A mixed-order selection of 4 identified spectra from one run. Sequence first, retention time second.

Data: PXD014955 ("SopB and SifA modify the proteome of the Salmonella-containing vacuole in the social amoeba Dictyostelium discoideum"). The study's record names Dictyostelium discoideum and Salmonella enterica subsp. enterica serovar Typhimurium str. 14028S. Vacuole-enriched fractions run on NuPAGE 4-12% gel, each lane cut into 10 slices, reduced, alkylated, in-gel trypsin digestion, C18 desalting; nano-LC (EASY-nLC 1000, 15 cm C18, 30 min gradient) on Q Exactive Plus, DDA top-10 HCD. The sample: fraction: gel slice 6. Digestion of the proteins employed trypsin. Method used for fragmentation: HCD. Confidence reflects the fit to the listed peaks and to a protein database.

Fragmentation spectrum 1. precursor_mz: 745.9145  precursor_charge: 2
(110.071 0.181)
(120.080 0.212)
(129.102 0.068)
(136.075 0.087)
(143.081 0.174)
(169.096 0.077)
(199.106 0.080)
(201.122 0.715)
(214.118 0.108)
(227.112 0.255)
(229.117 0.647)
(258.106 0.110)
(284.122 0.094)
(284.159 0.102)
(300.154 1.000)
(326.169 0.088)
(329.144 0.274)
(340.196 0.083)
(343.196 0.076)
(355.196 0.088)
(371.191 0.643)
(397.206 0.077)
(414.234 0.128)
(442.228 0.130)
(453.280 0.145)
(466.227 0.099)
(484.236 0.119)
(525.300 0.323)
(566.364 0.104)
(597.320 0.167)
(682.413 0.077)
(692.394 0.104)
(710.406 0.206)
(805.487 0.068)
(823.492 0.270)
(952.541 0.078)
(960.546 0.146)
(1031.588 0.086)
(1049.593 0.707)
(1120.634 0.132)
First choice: DIAAAPEGSIILLHA
ID confidence: 99%
Runners-up: none
Ion assignments:
b3 300.154
a2 201.122
y10 1049.593
b2 229.117
b4 371.191
y10(2+) 525.300
y8 823.492
y2 227.112
Imm-H 110.071
internal AA 143.081
internal PEGSII 597.320
y4 453.280
y11 1120.634
b5 442.228
a5 414.234
internal PEGSI 484.236
internal AAA 214.118
y5 566.364
internal PEG 284.122
y10-H2O 1031.588
y3 340.196
y9 952.541
internal AP 169.096
a4 343.196
y8-H2O 805.487
tR = 19.0 min

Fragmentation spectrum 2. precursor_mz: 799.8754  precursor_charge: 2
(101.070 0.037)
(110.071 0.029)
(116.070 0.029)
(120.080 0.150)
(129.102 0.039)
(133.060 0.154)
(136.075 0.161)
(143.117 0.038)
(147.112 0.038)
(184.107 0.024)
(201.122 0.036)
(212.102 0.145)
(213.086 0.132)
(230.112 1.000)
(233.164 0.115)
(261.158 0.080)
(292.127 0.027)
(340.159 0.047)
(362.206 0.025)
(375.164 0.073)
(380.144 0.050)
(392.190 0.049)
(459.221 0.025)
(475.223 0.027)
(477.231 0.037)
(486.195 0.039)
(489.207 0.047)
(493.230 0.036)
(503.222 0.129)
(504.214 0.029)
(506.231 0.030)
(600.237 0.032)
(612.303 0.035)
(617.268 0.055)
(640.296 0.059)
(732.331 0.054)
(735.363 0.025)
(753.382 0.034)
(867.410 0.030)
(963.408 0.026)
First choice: FLTDYINPNYQPN
ID confidence: 99%
Runners-up: none
Ion assignments:
y2 230.112
Imm-Y 136.075
y1 133.060
Imm-F 120.080
y2-H2O 212.102
y2-NH3 213.086
y4-H2O 503.222
a2 233.164
b2 261.158
internal PNY 375.164
b5 640.296
y6 732.331
internal TDY 380.144
internal NPNY 489.207
y3-H2O 340.159
Imm-Q 101.070
b4 477.231
internal LTDY 493.230
a5 612.303
b6 753.382
internal YQ 292.127
b6-H2O 735.363
b3 362.206
b4-H2O 459.221
tR = 18.6 min

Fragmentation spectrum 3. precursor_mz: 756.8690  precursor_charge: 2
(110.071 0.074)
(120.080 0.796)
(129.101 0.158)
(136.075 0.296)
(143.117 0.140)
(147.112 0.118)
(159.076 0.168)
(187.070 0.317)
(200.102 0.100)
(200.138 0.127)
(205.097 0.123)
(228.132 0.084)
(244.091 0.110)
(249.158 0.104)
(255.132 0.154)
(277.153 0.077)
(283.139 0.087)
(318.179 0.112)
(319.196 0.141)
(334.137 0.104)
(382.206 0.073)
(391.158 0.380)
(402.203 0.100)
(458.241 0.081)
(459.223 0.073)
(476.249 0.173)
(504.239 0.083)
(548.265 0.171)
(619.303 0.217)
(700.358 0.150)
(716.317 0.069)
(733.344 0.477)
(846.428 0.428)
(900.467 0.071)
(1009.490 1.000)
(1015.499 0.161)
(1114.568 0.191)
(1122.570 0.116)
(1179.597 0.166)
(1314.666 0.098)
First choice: GEFGIYLNANDTAK
ID confidence: 99%
Runners-up: none
Ion assignments:
y9 1009.490
Imm-F 120.080
y7 733.344
y8 846.428
b4 391.158
b2 187.070
Imm-Y 136.075
y6 619.303
a5 476.249
y5 548.265
a2 159.076
y11 1179.597
y1-H2O 129.101
y3 319.196
y2-H2O 200.138
internal FG 205.097
y1 147.112
y10 1122.570
internal FGI 318.179
b3 334.137
internal IY-CO 249.158
internal LN 228.132
b5 504.239
internal IY 277.153
y7-NH3 716.317
tR = 14.5 min

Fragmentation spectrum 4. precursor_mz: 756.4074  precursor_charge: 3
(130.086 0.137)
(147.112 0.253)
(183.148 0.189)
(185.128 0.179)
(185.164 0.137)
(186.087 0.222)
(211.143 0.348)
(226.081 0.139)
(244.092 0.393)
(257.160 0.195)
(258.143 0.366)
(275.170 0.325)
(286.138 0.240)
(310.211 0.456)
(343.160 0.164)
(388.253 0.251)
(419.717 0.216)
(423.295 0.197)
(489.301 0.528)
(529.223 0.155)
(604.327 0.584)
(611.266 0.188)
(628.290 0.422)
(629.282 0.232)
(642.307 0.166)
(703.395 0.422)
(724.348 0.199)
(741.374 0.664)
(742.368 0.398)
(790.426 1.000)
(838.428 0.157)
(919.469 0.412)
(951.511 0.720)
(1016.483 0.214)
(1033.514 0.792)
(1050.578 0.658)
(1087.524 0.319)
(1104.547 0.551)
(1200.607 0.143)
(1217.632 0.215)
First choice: IN[Deamidated]GINEVPLVIANESVDTLQK
ID confidence: 95%
Runners-up: none
Ion assignments:
y7 790.426
y9 1033.514
b9 951.511
b7 741.374
b10 1050.578
y5 604.327
y10 1104.547
y4 489.301
internal VPL 310.211
y6 703.395
y8 919.469
internal NE 244.092
a3 258.143
internal PL 211.143
y2 275.170
y10-NH3 1087.524
y1 147.112
y3 388.253
b3 286.138
internal AN 186.087
y11 1217.632
y9-NH3 1016.483
b7-NH3 724.348
internal PLVI 423.295
y2-H2O 257.160
internal PL-CO 183.148
internal IA 185.128
b6 642.307
internal NEV 343.160
b8 838.428
y11-NH3 1200.607
internal NE-H2O 226.081
y1-NH3 130.086
tR = 22.0 min